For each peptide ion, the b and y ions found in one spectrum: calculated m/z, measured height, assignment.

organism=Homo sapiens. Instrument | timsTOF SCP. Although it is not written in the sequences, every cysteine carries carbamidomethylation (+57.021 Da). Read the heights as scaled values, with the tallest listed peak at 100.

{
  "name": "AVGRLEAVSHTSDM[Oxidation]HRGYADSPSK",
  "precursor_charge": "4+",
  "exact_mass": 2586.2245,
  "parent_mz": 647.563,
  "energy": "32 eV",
  "ions": [[331.198, 66, "y3"], [384.235, 30, "b4"], [418.230, 82, "y4"], [442.253, 46, "b9 2+"], [510.783, 59, "b10 2+"], [533.257, 68, "y5"], [559.273, 67, "y10 2+"], [561.307, 58, "b11 2+"], [626.362, 81, "b6"], [632.791, 5, "y11 2+"], [662.336, 91, "b13 2+"], [690.304, 73, "y12 2+"], [697.399, 78, "b7"], [733.820, 33, "y13 2+"], [784.344, 100, "y14 2+"], [796.468, 24, "b8"], [852.873, 76, "y15 2+"], [883.500, 41, "b9"], [896.389, 54, "y16 2+"]]
}

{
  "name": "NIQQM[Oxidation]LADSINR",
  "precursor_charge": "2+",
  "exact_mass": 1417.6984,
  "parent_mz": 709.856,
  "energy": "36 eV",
  "ions": [[356.193, 74, "b3"], [402.246, 69, "y3"], [484.251, 60, "b4"], [489.278, 89, "y4"], [604.305, 60, "y5"], [631.287, 47, "b5"], [675.342, 57, "y6"], [788.426, 100, "y7"], [815.408, 57, "b7"], [935.461, 35, "y8"], [1063.520, 53, "y9"], [1191.579, 56, "y10"]]
}

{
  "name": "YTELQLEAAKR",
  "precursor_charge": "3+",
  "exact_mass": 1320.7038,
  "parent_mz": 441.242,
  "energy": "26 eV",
  "ions": [[344.211, 15, "y6 2+"], [374.251, 47, "y3"], [394.161, 55, "b3"], [445.288, 66, "y4"], [574.303, 100, "b10 2+"], [574.331, 70, "y5"], [579.828, 55, "y10 2+"], [635.304, 70, "b5"], [687.415, 32, "y6"], [748.388, 58, "b6"], [815.473, 40, "y7"], [928.557, 6, "y8"]]
}

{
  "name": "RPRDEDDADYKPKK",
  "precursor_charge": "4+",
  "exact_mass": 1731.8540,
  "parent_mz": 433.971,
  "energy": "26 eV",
  "ions": [[263.148, 21, "b4 2+"], [275.208, 18, "y2"], [327.670, 24, "b5 2+"], [332.213, 26, "y5 2+"], [372.261, 19, "y3"], [385.183, 24, "b6 2+"], [410.262, 20, "b3"], [442.696, 49, "b7 2+"], [478.215, 25, "b8 2+"], [500.355, 22, "y4"], [535.729, 100, "b9 2+"], [540.272, 17, "y9 2+"], [617.260, 21, "b10 2+"], [663.419, 11, "y5"], [681.308, 29, "b11 2+"], [778.446, 10, "y6"], [1070.450, 8, "b9"]]
}